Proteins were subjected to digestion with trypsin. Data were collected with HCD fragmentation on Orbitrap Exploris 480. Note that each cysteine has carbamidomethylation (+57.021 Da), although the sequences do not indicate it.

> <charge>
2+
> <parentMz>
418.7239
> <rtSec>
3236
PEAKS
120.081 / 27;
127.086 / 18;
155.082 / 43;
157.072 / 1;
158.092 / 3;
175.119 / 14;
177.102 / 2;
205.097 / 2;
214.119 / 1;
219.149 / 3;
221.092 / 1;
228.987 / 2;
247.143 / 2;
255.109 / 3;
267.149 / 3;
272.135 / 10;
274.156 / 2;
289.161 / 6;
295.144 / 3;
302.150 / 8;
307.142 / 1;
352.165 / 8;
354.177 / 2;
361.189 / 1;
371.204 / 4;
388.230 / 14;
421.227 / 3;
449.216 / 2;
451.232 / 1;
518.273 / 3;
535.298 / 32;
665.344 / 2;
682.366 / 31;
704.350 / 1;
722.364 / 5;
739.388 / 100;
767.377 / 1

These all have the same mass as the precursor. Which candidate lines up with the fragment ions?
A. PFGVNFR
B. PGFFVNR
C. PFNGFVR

PGFFVNR, listed as B.

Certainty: very high
Annotated peaks: 175.119 (y1) | 289.161 (y2) | 388.230 (y3) | 535.298 (y4) | 682.366 (y5) | 739.388 (y6) | 155.082 (b2) | 302.150 (b3) | 449.216 (b4) | 158.092 (y1-17) | 272.135 (y2-17) | 371.204 (y3-17) | 518.273 (y4-17) | 665.344 (y5-17) | 722.364 (y6-17) | 127.086 (a2) | 274.156 (a3) | 177.102 (internal GF-28) | 205.097 (internal GF) | 214.119 (internal VN) | 219.149 (internal FV-28) | 247.143 (internal FV) | 267.149 (internal FF-28) | 295.144 (internal FF) | 352.165 (internal GFF) | 361.189 (internal FVN) | 451.232 (internal GFFV) | 120.081 (imm. F)